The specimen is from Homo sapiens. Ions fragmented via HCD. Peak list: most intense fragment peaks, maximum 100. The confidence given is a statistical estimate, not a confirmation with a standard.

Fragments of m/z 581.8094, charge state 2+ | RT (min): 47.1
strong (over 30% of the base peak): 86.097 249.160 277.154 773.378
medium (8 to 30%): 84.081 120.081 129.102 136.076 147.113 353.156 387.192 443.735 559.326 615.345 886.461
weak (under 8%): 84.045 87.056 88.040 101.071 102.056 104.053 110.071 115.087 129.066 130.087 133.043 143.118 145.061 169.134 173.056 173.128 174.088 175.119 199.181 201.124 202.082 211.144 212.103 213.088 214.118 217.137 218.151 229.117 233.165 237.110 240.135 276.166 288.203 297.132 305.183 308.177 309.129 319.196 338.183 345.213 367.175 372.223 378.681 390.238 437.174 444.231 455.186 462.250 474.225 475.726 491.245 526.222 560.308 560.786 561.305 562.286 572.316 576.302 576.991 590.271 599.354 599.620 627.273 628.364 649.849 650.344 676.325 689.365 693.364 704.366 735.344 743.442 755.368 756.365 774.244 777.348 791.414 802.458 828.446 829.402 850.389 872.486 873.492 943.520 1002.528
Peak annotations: 147.113 (y1) | 676.325 (y5) | 773.378 (y6) | 387.192 (y6 2+) | 886.461 (y7) | 443.735 (y7 2+) | 277.154 (b2) | 390.238 (b3) | 444.231 (b7 2+) | 129.102 (y1-H2O) | 130.087 (y1-NH3) | 755.368 (y6-H2O) | 378.681 (y6-NH3 2+) | 372.223 (b3-H2O) | 249.160 (a2) | 211.144 (int IP) | 213.088 (int PD) | 627.273 (int PDRQ[+0.9840]E) | 84.045 (imm. E-H2O) | 84.081 (imm. K-NH3) | 86.097 (imm. L/I) | 88.040 (imm. D) | 102.056 (imm. E) | 136.076 (imm. Y)
Matches:
1. LYIPDRQ[+0.9840]EK, probable
2. YLIPNAGDATK, unlikely
Calculated monoisotopic mass: 1161.6030 Da
Matched intensity: 66%
Bond coverage: 5 of 8
Precursor neutral mass: 1161.604 Da